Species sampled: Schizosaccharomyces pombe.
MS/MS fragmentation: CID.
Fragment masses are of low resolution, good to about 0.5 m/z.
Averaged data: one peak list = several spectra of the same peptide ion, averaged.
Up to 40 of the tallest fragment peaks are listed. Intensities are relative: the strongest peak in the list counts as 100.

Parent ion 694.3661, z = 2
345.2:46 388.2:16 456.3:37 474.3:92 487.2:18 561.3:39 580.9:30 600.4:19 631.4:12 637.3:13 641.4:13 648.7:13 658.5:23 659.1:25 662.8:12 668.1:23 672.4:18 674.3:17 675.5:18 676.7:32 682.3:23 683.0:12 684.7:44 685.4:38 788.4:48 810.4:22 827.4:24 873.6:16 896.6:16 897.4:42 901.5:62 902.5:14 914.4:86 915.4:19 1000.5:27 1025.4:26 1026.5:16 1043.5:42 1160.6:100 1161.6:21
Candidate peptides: {"NIC(cam)VINLSEPTK": "high"}
Monoisotopic mass: 1386.7177 Da | Explained intensity: 71% | Bonds covered: 9 of 11 | From protein: Poly(A)+ RNA export protein (rae1, P41838) | Protein's organism: Schizosaccharomyces pombe | Order taken from the database: P10-K12
Interpreted peaks:
345.2 46 y3+
388.2 16 b3+
456.3 37 none
474.3 92 y4+
487.2 18 b4+
561.3 39 y5+
580.9 30 y10++
600.4 19 b5+
631.4 12 none
637.3 13 y11++
641.4 13 none
648.7 13 none
658.5 23 none
659.1 25 none
662.8 12 none
668.1 23 none
672.4 18 none
674.3 17 y6+
675.5 18 none
676.7 32 none
682.3 23 none
683.0 12 none
684.7 44 none
685.4 38 parent-H2O++
788.4 48 y7+
810.4 22 b7-NH3+
827.4 24 b7+
873.6 16 none
896.6 16 none
897.4 42 b8-NH3+
901.5 62 y8+
902.5 14 y8+ iso1
914.4 86 b8+
915.4 19 b8+ iso1
1000.5 27 y9+
1025.4 26 b9-H2O+
1026.5 16 none
1043.5 42 b9+
1160.6 100 y10+
1161.6 21 y10+ iso1